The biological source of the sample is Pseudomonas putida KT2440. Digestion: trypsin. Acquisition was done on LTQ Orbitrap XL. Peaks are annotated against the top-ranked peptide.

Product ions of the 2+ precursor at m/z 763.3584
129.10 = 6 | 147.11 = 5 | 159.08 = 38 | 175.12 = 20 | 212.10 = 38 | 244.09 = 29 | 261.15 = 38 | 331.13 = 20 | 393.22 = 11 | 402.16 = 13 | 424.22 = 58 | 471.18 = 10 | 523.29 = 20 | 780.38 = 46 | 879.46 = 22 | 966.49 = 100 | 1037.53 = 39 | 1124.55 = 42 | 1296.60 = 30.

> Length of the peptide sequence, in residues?
It has 15 residues.

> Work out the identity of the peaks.
mz,ion
147.11,y1 +K
261.15,y2 +N
424.22,y3 +Y
523.29,y4 +V
780.38,y6 +EQ
879.46,y7 +V
966.49,y8 +S
1037.53,y9 +A
1124.55,y10 +S
1296.60,y12 +GD
159.08,b2 +AS
402.16,b5 +AGD
129.10,y1-H2O
212.10,b3-H2O
471.18,b6-H2O
244.09,int. AGD
331.13,int. SAGD

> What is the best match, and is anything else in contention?
1. ASAGDSASVEQVYNK | very high

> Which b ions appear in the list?
b2 and b5.

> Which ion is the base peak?
m/z 966.49 = y8; the last 8 residues (SVEQVYNK), charge 1+.

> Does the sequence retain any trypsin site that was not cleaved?
None.